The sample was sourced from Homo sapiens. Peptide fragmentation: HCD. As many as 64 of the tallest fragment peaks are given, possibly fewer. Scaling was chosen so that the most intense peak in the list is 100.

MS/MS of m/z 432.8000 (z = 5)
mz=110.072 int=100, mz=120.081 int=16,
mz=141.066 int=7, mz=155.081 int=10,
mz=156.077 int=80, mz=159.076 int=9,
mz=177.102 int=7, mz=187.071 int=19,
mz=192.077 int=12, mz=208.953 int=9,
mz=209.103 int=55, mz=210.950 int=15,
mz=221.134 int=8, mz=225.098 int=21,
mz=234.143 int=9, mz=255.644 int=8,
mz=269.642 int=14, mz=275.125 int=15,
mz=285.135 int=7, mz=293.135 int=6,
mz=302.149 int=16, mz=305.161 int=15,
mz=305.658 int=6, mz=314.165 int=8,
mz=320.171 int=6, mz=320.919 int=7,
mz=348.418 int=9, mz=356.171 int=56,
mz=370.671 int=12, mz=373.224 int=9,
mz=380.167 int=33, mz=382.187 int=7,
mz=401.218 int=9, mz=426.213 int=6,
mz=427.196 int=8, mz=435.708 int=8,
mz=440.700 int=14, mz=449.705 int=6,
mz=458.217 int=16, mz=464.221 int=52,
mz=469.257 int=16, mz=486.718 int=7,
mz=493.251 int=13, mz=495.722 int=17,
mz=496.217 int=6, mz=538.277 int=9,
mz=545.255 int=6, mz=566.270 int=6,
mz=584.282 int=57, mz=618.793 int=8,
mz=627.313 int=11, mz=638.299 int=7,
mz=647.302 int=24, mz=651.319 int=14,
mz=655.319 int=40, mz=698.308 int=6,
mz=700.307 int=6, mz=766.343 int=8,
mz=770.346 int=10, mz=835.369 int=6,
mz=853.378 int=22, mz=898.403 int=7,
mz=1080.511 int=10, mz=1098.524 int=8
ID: AHFLDADPGFVHSDGTISHH
How sure: 90%
Also possible: none in contention
Mods: none
Molecular formula: C96H134N28O30
Monoisotopic mass: 2158.9821 Da
Cleavages seen: 17 of 19
From protein: Platelet-activating factor acetylhydrolase IB subunit alpha1 (PAFAH1B3, Q15102)
Location: 169-188
Organism: Homo sapiens
Observed mass: 2158.964 Da
Order taken from the database: A1-H2, G15-T16
Fragment assignments:
* 110.072 = immonium H
* 120.081 = immonium F
* 141.066 = GT-H2O internal
* 155.081 = PG internal
* 156.077 = y1
* 159.076 = GT internal
* 187.071 = DA internal
* 209.103 = b2
* 225.098 = HS internal
* 275.125 = y2-H2O
* 285.135 = y8+++
* 293.135 = y2
* 302.149 = PGF internal
* 356.171 = b3
* 380.167 = y3
* 401.218 = PGFV internal
* 427.196 = y8++
* 464.221 = y13+++
* 469.257 = b4
* 486.718 = y9-H2O++
* 493.251 = y4
* 495.722 = y9++
* 538.277 = PGFVH internal
* 545.255 = y10++
* 566.270 = b5-H2O
* 584.282 = b5
* 618.793 = y11++
* 638.299 = y12-H2O++
* 647.302 = y12++
* 651.319 = y6
* 655.319 = b6
* 766.343 = y7
* 770.346 = b7
* 835.369 = y8-H2O
* 853.378 = y8